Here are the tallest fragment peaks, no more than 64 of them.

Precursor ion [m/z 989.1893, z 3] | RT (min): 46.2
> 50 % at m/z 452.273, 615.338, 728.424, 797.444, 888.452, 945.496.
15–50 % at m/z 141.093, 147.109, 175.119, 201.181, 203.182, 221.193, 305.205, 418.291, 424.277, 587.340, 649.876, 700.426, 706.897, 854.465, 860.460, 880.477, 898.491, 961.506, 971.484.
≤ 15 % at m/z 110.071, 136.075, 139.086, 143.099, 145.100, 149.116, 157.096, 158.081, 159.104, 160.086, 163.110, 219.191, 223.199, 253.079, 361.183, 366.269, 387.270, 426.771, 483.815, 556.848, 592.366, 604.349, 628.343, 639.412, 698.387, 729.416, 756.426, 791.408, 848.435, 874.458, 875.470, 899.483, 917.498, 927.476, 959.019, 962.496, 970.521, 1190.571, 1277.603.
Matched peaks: 136.075 = imm(Y), 175.119 = y1+, 361.183 = y3+, 426.771 = b2++, 556.848 = b4++, 592.366 = b5++, 628.343 = y6+, 649.876 = b6++, 698.387 = b7-NH3++, 706.897 = b7++, 756.426 = b8++, 791.408 = y7+, 1190.571 = y12-CH4SO+, 1277.603 = y13-CH4SO+
Peptide: (itraq8)-K(itraq8)DLFAN(deam)NVLSGGTTM(ox)YPGIADR
Assignment confidence: 0.80
Other contenders: (itraq8)-K(itraq8)DLFANN(deam)VLSGGTTM(ox)YPGIADR, probability 0.05
The peaks do not settle the modification site.
Precursor neutral mass: 2964.546 Da

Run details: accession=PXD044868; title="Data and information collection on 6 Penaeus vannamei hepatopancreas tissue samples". The sample was obtained from Penaeus vannamei. Recorded for this sample: material: hepatopancreas; treatment: white spot syndrome virus infection; time: 12 h post infection. Protease used: trypsin. Acquired on Q Exactive HF.